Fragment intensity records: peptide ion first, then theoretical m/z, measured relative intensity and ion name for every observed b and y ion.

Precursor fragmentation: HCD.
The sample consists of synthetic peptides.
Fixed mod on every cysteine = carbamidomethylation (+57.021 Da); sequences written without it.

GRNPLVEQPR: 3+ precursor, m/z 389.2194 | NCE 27
136.589 1 y2++
175.119 5 y1
213.116 5 b4++
214.130 3 b2
265.140 1 y4++
269.658 2 b5++
272.172 16 y2
314.674 1 y5++
319.193 2 b6++
328.173 100 b3
383.714 1 b7++
400.230 18 y3
425.226 8 b4
529.273 58 y4
538.310 33 b5
628.341 82 y5
637.378 6 b6
741.425 1 y6
766.421 2 b7

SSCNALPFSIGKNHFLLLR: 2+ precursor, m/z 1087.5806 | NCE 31
175.119 18 y1
288.203 7 y2
335.102 3 b3
401.287 9 y3
449.145 10 b4
514.371 8 y4
520.182 94 b5
633.266 26 b6
649.391 4 y11++
661.440 5 y5
771.451 77 y13++
798.498 14 y6
827.993 15 y14++
863.512 4 y15++
912.541 18 y7
964.419 3 b9
1040.636 5 y8
1097.658 44 y9
1210.742 11 y10
1297.774 22 y11
1444.842 3 y12
1541.895 100 y13
1654.979 3 y14

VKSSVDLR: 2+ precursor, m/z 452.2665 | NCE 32
175.119 18 y1
228.171 11 b2
288.203 63 y2
315.203 4 b3
402.235 1 b4
402.732 15 y7++
403.230 8 y3
502.298 1 y4
589.330 14 y5
616.330 2 b6
676.362 100 y6
804.457 8 y7

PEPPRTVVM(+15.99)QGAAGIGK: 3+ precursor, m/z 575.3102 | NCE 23
147.113 1 y1
204.134 2 y2
227.103 25 b2
324.155 1 b3
374.240 1 y4
424.718 1 y9++
438.751 1 b8++
445.277 1 y5
474.253 1 y10++
512.268 1 b9++
516.314 1 y6
573.336 1 y7
576.298 1 b10++
604.808 1 b11++
640.327 1 b12++
700.888 4 y14++
701.394 3 y8
704.356 1 b14++
749.414 100 y15++
760.898 1 b15++
789.409 1 b16++
813.935 5 y16++
848.429 1 y9

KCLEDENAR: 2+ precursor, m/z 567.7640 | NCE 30
175.119 22 y1
289.133 13 b2
489.242 40 y4
604.269 32 y5
733.311 44 y6
846.395 83 y7
1006.426 100 y8

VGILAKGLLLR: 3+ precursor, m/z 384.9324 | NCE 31
157.097 7 b2
175.119 15 y1
270.181 2 b3
288.203 7 y2
350.247 23 y6++
376.755 1 b8++
385.766 15 y7++
401.287 13 y3
433.297 1 b9++
442.308 23 y8++
498.850 4 y9++
514.371 9 y4
527.361 19 y10++
571.393 100 y5
582.397 1 b6
699.488 47 y6
752.503 1 b8
770.525 58 y7
865.587 1 b9
883.609 22 y8

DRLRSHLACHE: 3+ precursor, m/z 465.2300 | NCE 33
148.060 45 y1
271.164 6 b4++
285.119 26 y2
314.680 2 b5++
439.751 18 b7++
445.150 6 y3
475.270 47 b8++
516.187 8 y4
555.285 100 b9++
561.777 5 y9++
623.815 24 b10++
629.271 6 y5

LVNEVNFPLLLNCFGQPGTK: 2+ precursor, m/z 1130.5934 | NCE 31
147.113 2 y1
213.160 12 b2
248.160 5 y2
305.182 3 y3
327.203 27 b3
402.235 100 y4
456.245 50 b4
530.293 5 y5
555.314 11 b5
587.315 15 y6
669.357 8 b6
722.884 4 y13++
734.383 14 y7
796.419 2 y14++
816.425 20 b7
894.414 15 y8
1008.457 34 y9
1121.541 25 y10
1139.646 3 b10
1234.625 13 y11
1347.709 6 y12
1444.762 78 y13
1591.830 15 y14
1705.873 10 y15

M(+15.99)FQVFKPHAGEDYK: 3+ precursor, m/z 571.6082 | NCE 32
147.113 27 y1
295.111 18 b2
310.176 100 y2
410.185 3 y7++
423.170 28 b3
425.203 3 y3
447.731 3 b7++
458.712 16 y8++
516.260 1 b8++
522.238 7 b4
522.759 11 y9++
551.779 1 b9++
596.293 13 y10++
611.267 10 y5
645.828 23 y11++
669.307 2 b5
682.304 19 y6
702.324 20 b12++
709.857 17 y12++
783.391 8 y13++
819.363 9 y7
894.454 1 b7
916.416 47 y8
1044.511 3 y9
1191.579 5 y10
1290.648 1 y11

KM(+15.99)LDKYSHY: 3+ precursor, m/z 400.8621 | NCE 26
182.081 72 y1
285.121 23 y4++
319.140 27 y2
349.169 18 y5++
406.172 78 y3
463.224 18 y7++
504.249 32 b4
510.253 52 b8++
536.742 54 y8++
569.235 100 y4
697.330 10 y5

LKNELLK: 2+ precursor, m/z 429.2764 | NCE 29
147.113 100 y1
242.186 19 b2
260.197 44 y2
356.224 10 b6++
356.229 10 b3
372.734 33 y6++
373.281 26 y3
485.272 7 b4
502.324 16 y4
598.356 16 b5
616.366 83 y5
711.440 3 b6
744.461 40 y6

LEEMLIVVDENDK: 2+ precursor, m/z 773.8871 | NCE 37
147.113 22 y1
243.134 100 b2
262.140 17 y2
372.177 66 b3
376.183 38 y3
503.217 16 b4
505.225 34 y4
588.302 8 y10++
616.301 9 b5
620.252 53 y5
719.321 54 y6
818.389 54 y7
931.473 35 y8
1044.557 17 y9
1175.598 9 y10

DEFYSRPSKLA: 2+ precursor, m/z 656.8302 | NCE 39
203.139 17 y2
245.077 100 b2
331.234 4 y3
392.145 15 b3
418.266 1 y4
461.261 1 y8++
515.319 6 y5
534.795 1 y9++
555.209 1 b4
599.317 1 y10++
612.306 7 b10++
671.420 5 y6
758.452 30 y7
798.342 6 b6
921.515 35 y8
982.427 2 b8
1068.584 17 y9
1110.521 13 b9